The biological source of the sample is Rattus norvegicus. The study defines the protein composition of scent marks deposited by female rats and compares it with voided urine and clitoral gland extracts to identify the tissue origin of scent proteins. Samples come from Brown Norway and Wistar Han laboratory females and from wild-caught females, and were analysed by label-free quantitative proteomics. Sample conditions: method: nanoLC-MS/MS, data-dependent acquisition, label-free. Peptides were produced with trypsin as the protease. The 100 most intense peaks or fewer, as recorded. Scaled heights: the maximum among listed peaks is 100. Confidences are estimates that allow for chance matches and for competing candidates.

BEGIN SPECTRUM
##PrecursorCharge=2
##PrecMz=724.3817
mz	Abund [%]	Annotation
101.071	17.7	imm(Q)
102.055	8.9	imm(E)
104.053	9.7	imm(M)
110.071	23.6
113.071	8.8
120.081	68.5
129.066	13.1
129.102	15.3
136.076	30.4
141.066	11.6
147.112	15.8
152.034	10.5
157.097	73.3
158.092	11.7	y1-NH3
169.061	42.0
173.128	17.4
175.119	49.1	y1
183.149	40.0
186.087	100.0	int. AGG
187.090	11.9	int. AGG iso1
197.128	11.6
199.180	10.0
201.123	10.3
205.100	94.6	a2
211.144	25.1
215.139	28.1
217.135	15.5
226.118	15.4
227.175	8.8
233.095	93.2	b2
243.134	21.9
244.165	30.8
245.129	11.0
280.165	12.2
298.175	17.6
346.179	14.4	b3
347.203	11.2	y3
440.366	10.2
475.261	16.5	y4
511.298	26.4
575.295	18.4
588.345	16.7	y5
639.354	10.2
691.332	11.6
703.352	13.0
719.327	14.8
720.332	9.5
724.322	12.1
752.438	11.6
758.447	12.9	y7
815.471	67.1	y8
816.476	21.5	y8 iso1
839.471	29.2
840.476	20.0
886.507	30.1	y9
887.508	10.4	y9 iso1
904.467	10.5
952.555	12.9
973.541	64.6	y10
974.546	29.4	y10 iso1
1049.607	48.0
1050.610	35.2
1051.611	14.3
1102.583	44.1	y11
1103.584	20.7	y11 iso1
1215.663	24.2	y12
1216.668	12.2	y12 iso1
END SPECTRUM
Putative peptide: TMLESAGGLIQTAR
Estimated confidence: 99%
Modified residues: none; Molecular formula: C60H106N18O21S; Calculated mass: 1446.7501 Da; Precursor mass error: -0.8 ppm; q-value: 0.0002